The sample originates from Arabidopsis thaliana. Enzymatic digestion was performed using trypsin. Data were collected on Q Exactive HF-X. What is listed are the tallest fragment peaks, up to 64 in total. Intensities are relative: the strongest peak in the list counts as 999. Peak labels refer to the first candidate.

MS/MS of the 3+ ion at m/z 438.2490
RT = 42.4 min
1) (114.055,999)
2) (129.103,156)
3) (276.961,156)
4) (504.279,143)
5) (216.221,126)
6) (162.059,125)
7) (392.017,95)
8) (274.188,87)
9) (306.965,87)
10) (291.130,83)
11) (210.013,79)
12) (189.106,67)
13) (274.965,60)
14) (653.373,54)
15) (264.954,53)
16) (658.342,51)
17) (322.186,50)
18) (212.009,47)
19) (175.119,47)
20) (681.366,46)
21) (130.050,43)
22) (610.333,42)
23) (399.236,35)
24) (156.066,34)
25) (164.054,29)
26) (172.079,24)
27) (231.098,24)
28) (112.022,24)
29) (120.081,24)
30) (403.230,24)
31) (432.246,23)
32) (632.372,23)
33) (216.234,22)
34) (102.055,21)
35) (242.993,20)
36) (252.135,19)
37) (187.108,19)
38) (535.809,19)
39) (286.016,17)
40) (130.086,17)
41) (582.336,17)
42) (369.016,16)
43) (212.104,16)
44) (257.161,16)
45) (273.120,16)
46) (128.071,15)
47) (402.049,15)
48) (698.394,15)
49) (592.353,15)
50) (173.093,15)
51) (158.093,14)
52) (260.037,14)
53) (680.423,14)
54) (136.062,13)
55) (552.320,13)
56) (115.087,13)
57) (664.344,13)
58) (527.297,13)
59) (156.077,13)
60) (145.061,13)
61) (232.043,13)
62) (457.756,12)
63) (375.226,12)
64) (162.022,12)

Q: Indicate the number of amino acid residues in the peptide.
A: 11 amino acid residues.

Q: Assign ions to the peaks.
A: 175.119 y1 +R; 274.188 y2 +V; 403.230 y3 +E; 504.279 y4 +T; 632.372 y5 +K; 457.756 y8 2+ +PNA; 535.809 y9 2+ +R; 592.353 y10 2+ +L; 130.050 b1 +[+42.0106]-S; 399.236 b3 +LR; 610.333 b5 +PN; 681.366 b6 +A; 158.093 y1-NH3; 257.161 y2-NH3; 527.297 y9-NH3 2+; 664.344 b6-NH3; 102.055 a1; 582.336 a5; 653.373 a6; 432.246 precursor-H2O 3+

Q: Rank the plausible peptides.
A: [+42.0106]-SLRPNAKTEVR
Chance of being right: 99%